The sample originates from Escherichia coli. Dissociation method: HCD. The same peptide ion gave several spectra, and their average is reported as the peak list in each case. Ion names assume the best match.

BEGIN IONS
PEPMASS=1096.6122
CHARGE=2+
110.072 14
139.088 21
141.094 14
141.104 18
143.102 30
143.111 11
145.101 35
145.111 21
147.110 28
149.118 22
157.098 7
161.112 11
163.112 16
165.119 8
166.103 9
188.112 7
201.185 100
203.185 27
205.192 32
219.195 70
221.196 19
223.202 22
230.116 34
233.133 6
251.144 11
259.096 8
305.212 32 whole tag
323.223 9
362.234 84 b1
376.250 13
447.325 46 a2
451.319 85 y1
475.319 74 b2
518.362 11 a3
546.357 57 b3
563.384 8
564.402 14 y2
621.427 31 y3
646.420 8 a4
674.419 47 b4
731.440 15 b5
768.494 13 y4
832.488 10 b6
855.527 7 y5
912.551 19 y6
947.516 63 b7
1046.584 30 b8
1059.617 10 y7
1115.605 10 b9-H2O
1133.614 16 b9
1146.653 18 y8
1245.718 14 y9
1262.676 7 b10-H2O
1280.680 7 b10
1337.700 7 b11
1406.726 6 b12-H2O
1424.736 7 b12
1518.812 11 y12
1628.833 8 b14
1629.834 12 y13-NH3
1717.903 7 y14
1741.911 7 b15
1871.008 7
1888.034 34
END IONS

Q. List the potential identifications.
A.
- (itraq8)-GLAQGTDVSFGSFGLK(itraq8) (0.99)

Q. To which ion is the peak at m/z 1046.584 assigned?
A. Assignment for m/z 1046.584: b8, i.e. the first 8 residues (GLAQGTDV), charge 1+.